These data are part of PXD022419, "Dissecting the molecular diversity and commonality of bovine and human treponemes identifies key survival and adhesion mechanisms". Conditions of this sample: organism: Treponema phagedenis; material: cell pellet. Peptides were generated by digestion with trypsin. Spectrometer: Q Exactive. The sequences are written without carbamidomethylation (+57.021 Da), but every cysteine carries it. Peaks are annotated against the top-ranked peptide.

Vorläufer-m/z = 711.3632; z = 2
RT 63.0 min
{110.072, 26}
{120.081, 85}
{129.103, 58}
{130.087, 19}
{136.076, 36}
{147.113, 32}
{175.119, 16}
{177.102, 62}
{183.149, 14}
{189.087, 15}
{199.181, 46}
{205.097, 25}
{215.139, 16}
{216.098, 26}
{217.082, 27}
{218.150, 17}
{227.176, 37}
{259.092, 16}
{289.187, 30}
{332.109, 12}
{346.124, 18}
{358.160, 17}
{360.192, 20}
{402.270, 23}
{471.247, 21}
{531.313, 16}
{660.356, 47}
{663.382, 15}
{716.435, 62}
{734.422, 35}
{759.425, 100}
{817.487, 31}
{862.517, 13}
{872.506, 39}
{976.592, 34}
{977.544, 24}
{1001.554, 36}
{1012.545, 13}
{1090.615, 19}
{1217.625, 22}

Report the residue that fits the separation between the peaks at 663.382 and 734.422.
Measured gap 71.040 versus residue mass 71.037: a match to alanine (A).

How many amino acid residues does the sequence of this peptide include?
Residue count: 12.

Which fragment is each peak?
120.08 = immonium F, 175.12 = y1+, 332.11 = b3+, 663.38 = y5+, 734.42 = y6+, 862.52 = y7+, 977.54 = y8+

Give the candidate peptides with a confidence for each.
SDELDKAFDLLR
Confidence: 0.90
Another precursor seems to contribute: GFSQEIVEEIAAK, 2+, precursor 710.87. Ions: 147.11 = y1+, 205.10 = b2+, 218.15 = y2+, 289.19 = y3+, 402.27 = y4+, 531.31 = y5+, 660.36 = y6+, 759.43 = y7+, 872.51 = y8+, 1001.55 = y9+